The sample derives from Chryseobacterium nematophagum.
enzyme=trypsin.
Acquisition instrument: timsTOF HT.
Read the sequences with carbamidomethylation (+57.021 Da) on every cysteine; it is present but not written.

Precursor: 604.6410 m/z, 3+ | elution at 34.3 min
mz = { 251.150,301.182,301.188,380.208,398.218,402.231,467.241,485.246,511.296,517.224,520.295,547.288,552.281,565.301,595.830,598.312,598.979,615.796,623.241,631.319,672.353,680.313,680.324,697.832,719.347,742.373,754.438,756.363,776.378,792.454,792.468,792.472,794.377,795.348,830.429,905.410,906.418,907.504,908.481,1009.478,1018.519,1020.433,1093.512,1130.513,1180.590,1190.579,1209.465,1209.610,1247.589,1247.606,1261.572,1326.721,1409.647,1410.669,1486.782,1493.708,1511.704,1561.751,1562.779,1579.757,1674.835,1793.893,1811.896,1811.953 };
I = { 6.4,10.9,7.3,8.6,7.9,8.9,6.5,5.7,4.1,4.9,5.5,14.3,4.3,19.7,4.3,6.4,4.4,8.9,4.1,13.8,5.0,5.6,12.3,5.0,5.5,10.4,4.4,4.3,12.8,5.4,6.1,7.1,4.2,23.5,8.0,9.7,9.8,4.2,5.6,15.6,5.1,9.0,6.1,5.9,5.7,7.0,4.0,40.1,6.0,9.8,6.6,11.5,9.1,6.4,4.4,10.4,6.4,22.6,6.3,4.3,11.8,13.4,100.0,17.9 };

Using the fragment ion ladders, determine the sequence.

Precursor m/z 604.6410 at 3+ works out to 1810.901 Da neutral mass.

y ladder (C-terminus first), start = water + proton (19.018):
y? 301.188: +282.170 = a stretch that the mass alone does not identify
y? 402.231: +101.043 = T
y? 565.301: +163.070 = Y
y? 792.468: +227.167 = a gap (could be K + V, in either order)
y? 907.504: +115.036 = D
y? 1180.590: +273.086 = a stretch that the mass alone does not identify
y? 1561.751: +381.161 = a stretch that the mass alone does not identify
y? 1674.835: +113.084 = L/I
What remains between the final y ion and the whole peptide (MH+)? 137.07 = H

For the b series, read from the N-terminus and start from a proton (1.007):
b2 251.150: +250.143 = a gap (could be H + L/I, in either order)
b3 398.218: +147.068 = F
b4 485.246: +87.028 = S
b6 719.347: +234.101 = a gap (could be A + Y, or F + S, or H + P, in either order)
b7 776.378: +57.031 = G
b8 905.410: +129.032 = E
b9 1020.433: +115.023 = D
b11 1247.606: +227.173 = a gap (could be K + V, in either order)
b12 1410.669: +163.063 = Y
b13 1511.704: +101.035 = T
Whole peptide (MH+, less water) minus the last b ion: 282.19 = a stretch that the mass alone does not identify

The complement of y 1180.590 lies 147.08 from b 485.246: F
The complement of y 1180.590 lies 87.02 from b 719.347: S

That gives HLFSFSGED{227.173}YT{282.170}; these steps do not settle the rest. Any L could be I.

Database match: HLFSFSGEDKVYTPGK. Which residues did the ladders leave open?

- KV: calculated 227.163, observed 227.173
- PGK: calculated 282.169, observed 282.170
Its calculated mass is 1810.889 Da, and the precursor gives 1810.901.

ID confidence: very high
Annotation: b2 (251.150), y3 (301.188), b3-H2O (380.208), b3 (398.218), y4 (402.231), b4-H2O (467.241), b4 (485.246), y10++ (547.288), y5 (565.301), b11-NH3++ (615.796), b6 (719.347), b13++ (756.363), b7 (776.378), y7 (792.468), b8 (905.410), b8 iso1 (906.418), y8 (907.504), y9-H2O (1018.519), b9 (1020.433), b10-H2O (1130.513), y11 (1180.590), b11 (1247.606), b12 (1410.669), b13-H2O (1493.708), b13 (1511.704), y14 (1561.751), y15 (1674.835), p (1811.896)